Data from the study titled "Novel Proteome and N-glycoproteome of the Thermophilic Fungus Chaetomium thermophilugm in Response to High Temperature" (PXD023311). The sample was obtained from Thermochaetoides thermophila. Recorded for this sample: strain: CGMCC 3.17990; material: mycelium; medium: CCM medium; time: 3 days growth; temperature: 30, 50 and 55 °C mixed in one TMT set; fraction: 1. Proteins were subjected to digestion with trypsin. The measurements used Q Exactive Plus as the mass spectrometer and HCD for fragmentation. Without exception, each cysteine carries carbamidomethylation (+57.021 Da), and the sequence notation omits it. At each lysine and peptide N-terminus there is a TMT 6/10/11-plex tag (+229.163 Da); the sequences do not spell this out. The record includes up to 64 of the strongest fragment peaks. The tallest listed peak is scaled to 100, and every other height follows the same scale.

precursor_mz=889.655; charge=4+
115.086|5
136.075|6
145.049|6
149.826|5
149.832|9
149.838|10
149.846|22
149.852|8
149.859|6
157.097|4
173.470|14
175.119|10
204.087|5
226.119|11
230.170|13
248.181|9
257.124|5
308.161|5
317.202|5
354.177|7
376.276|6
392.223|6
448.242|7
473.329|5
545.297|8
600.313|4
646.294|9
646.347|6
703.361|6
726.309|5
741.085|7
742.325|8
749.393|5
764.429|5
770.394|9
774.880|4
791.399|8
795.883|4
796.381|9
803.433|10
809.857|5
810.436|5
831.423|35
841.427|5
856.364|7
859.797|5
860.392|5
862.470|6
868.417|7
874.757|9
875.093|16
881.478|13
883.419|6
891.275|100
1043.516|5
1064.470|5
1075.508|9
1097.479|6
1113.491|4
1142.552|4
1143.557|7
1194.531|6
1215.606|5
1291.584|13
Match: SPMTGQPQQTGQSSNTGYNAPPPHHGSYEDR
Estimated probability: 0.90
Also possible: n/a
Modified residues: only the fixed ones | Calculated mass: 3554.6072 Da | Backbone bonds with an ion: 10 of 30 | Protein match: RRM domain-containing protein (CTHT_0048550, G0SB16) | Protein positions: 196-226 | Species: Chaetomium thermophilum | Measured neutral mass: 3554.591 Da | Residues the ladder does not order: P2-M3, P7-A20, P23-H25, G26-D30
Fragment assignments: {"831.42": "b6", "230.17": "tag ion", "1291.58": "y11", "175.12": "y1", "803.43": "a6", "646.29": "y11^2", "545.30": "b3", "703.36": "b5", "1194.53": "y10", "1097.48": "y9", "136.08": "immonium Y", "646.35": "b4", "726.31": "y6", "317.20": "b1"}